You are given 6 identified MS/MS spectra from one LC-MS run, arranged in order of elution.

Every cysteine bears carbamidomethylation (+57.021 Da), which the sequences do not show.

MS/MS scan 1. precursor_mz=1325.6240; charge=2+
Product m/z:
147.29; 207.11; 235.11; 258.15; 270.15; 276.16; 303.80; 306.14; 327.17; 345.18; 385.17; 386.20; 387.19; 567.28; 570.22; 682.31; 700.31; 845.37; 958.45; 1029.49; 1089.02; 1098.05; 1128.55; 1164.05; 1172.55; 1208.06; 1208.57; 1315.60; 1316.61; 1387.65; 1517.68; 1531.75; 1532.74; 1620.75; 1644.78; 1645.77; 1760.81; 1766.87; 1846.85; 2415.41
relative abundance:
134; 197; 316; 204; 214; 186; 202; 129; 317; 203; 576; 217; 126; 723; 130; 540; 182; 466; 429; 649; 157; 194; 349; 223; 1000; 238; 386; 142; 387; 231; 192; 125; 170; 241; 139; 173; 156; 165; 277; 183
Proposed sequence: SFAPATDISDKECVVALYDYQEK picked at isotope +1
P(correct): 0.99
Modified residues: only the fixed ones
Share of listed intensity explained: 78%
Neutral mass: 2649.233 Da (M+1 peak)
Peak assignments:
m/z 207.11: a2+
m/z 235.11: b2+
m/z 258.15: y2-H2O+
m/z 270.15: internal PAT
m/z 276.16: y2+
m/z 306.14: b3+
m/z 385.17: internal PATD
m/z 386.20: y3-H2O+
m/z 387.19: y3-NH3+
m/z 567.28: y4+
m/z 570.22: internal YDYQ
m/z 682.31: y5+
m/z 845.37: y6+
m/z 958.45: y7+
m/z 1029.49: y8+
m/z 1128.55: y9+
m/z 1164.05: y20-NH3++
m/z 1172.55: y20++
m/z 1208.06: y21++
m/z 1208.57: y21++ isotope
m/z 1316.61: prec-NH3++
m/z 1387.65: y11+
m/z 1620.75: b15+
m/z 1644.78: y13+
m/z 1645.77: y13+ isotope
m/z 1846.85: y15+

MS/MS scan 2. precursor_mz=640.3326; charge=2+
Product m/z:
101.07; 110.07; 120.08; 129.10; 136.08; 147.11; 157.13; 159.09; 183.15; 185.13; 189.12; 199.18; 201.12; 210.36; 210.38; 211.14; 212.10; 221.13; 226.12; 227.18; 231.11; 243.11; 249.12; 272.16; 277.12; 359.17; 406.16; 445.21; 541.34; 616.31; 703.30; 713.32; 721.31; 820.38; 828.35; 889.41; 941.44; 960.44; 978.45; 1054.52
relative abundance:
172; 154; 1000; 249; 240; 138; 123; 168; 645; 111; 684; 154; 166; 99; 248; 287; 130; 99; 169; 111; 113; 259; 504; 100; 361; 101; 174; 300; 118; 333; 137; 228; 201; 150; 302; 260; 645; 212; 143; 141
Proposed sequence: FTQAGSEVSALLG
P(correct): 0.90
Modified residues: none
Share of listed intensity explained: 39%
Source protein: ATP synthase subunit beta (LOC116305101, A0A6P8IV21)
Neutral mass: 1278.651 Da
Specificity: one end was not made by the enzyme
Peak assignments:
m/z 101.07: Imm-Q
m/z 120.08: Imm-F
m/z 189.12: y2+
m/z 221.13: a2+
m/z 231.11: b2-H2O+
m/z 249.12: b2+
m/z 272.16: internal SAL
m/z 359.17: b3-H2O+
m/z 703.30: b7-H2O+
m/z 721.31: b7+
m/z 820.38: b8+
m/z 889.41: b9-H2O+
m/z 960.44: b10-H2O+
m/z 978.45: b10+

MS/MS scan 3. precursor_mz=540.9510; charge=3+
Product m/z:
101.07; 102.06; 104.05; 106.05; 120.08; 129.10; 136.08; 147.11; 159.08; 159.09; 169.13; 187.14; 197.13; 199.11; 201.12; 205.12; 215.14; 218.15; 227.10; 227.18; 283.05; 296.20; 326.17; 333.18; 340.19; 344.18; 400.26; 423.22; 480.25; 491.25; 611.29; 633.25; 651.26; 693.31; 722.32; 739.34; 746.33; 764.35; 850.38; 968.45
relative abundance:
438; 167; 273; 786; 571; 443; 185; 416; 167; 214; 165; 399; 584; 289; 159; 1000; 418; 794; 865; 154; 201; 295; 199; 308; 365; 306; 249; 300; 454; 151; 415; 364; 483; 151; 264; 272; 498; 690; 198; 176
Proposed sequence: LTVPELTQQMFDAK
P(correct): 0.99
Modified residues: none
Share of listed intensity explained: 61%
Neutral mass: 1619.831 Da
Specificity: one end was not made by the enzyme
Peak assignments:
m/z 101.07: Imm-Q
m/z 102.06: Imm-E
m/z 104.05: Imm-M
m/z 120.08: Imm-F
m/z 129.10: y1-H2O+
m/z 147.11: y1+
m/z 187.14: a2+
m/z 197.13: b2-H2O+
m/z 199.11: internal PE-CO
m/z 201.12: y2-NH3+
m/z 215.14: b2+
m/z 218.15: y2+
m/z 227.10: internal PE
m/z 296.20: b3-H2O+
m/z 326.17: internal VPE
m/z 333.18: y3+
m/z 340.19: internal PEL
m/z 344.18: internal ELT
m/z 480.25: y4+
m/z 611.29: y5+
m/z 722.32: y6-NH3+
m/z 739.34: y6+
m/z 850.38: y7-NH3+
m/z 968.45: y8+

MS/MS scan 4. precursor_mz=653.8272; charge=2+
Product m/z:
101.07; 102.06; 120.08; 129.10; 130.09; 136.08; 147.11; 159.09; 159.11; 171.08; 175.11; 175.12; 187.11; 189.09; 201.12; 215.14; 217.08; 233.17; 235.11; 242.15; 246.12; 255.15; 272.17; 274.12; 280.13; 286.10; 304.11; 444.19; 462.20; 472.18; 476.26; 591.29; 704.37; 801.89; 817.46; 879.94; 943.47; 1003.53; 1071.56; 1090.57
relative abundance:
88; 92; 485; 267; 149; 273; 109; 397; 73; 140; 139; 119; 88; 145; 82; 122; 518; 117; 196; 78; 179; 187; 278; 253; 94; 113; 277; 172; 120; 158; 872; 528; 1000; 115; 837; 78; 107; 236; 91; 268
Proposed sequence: TN(deam)SWLLDGFPR
P(correct): 0.98
Modified residues: deamidation on N2
Share of listed intensity explained: 71%
Source protein: GTP:AMP phosphotransferase, mitochondrial (LOC116287965, A0A6P8H2C1)
Neutral mass: 1305.640 Da
Peak assignments:
m/z 120.08: Imm-F
m/z 159.09: Imm-W
m/z 175.12: y1+
m/z 189.09: a2+
m/z 217.08: b2+
m/z 246.12: internal SW-CO
m/z 255.15: y2-NH3+
m/z 272.17: y2+
m/z 274.12: internal SW
m/z 286.10: b3-H2O+
m/z 304.11: b3+
m/z 472.18: b4-H2O+
m/z 476.26: y4+
m/z 591.29: y5+
m/z 704.37: y6+
m/z 817.46: y7+
m/z 1003.53: y8+
m/z 1090.57: y9+

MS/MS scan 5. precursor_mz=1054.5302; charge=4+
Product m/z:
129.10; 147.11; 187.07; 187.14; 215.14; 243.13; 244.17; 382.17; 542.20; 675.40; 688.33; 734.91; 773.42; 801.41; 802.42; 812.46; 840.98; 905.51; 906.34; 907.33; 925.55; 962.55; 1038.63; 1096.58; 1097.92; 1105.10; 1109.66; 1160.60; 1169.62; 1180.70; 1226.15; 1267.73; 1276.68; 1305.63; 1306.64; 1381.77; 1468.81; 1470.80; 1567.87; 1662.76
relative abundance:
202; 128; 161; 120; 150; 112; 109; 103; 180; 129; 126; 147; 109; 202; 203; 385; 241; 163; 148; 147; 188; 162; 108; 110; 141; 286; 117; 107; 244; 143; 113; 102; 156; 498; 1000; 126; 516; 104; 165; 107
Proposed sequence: EGVNCYNSPGVKDEITIEGNDLELVSNSAALIHQSTLVK picked at isotope +1
P(correct): 0.90
Modified residues: only the fixed ones
Share of listed intensity explained: 66%
Source protein: Large ribosomal subunit protein uL6 (LOC116300284, A0A6P8IC26)
Neutral mass: 4214.092 Da (M+1 peak)
Peak assignments:
m/z 129.10: y1-H2O+
m/z 147.11: y1+
m/z 187.07: b2+
m/z 187.14: internal IT-CO
m/z 215.14: internal IT
m/z 243.13: internal EI
m/z 382.17: b4-H2O+
m/z 542.20: b5-H2O+
m/z 675.40: y6+
m/z 734.91: y14++
m/z 812.46: y7+
m/z 840.98: y16++
m/z 905.51: y17++
m/z 906.34: b8-H2O+
m/z 907.33: b8-NH3+
m/z 925.55: y8+
m/z 1038.63: y9+
m/z 1096.58: y21-NH3++
m/z 1105.10: y21++
m/z 1109.66: y10+
m/z 1160.60: y22-H2O++
m/z 1169.62: y22++
m/z 1180.70: y11+
m/z 1226.15: y23++
m/z 1267.73: y12+
m/z 1276.68: y24++
m/z 1381.77: y13+
m/z 1468.81: y14+
m/z 1567.87: y15+
m/z 1662.76: b15+

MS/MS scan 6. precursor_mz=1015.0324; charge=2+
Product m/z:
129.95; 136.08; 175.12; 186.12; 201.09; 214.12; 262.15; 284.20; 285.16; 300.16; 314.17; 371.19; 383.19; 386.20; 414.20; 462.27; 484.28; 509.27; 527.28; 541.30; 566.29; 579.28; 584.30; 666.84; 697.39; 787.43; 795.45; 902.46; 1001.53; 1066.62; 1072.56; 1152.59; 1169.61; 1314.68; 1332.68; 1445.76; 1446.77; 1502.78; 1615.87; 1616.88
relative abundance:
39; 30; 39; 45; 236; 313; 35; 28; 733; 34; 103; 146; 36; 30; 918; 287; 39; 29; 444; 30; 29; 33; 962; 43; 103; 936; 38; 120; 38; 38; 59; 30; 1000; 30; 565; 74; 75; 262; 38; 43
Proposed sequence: (carb)-GIAELGIYPAVDPLDSISR
P(correct): 0.90
Modified residues: carbamylation on the N-terminus
Share of listed intensity explained: 97%
Source protein: ATP synthase subunit beta (LOC116305101, A0A6P8IV21)
Neutral mass: 2028.050 Da
Peak assignments:
m/z 136.08: Imm-Y
m/z 175.12: y1+
m/z 186.12: a2+
m/z 201.09: internal AE
m/z 214.12: b2+
m/z 262.15: y2+
m/z 284.20: internal LGI
m/z 285.16: b3+
m/z 300.16: internal ELG
m/z 314.17: internal IAE
m/z 371.19: internal AELG
m/z 383.19: internal PAVD
m/z 386.20: a4+
m/z 414.20: b4+
m/z 462.27: y4+
m/z 509.27: b5-H2O+
m/z 527.28: b5+
m/z 566.29: b6-H2O+
m/z 584.30: b6+
m/z 666.84: y12++
m/z 697.39: b7+
m/z 787.43: y7+
m/z 902.46: y8+
m/z 1001.53: y9+
m/z 1072.56: y10+
m/z 1152.59: y11-NH3+
m/z 1169.61: y11+
m/z 1314.68: y12-H2O+
m/z 1332.68: y12+
m/z 1445.76: y13+
m/z 1446.77: y13+ isotope
m/z 1502.78: y14+
m/z 1615.87: y15+
m/z 1616.88: y15+ isotope

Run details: Species of origin: Actinia fragacea. Recorded for this sample: extract: SDT buffer protein extract, trypsin digest. The enzyme used for digestion was trypsin. Fragment spectra were generated by HCD and measured on Q Exactive HF.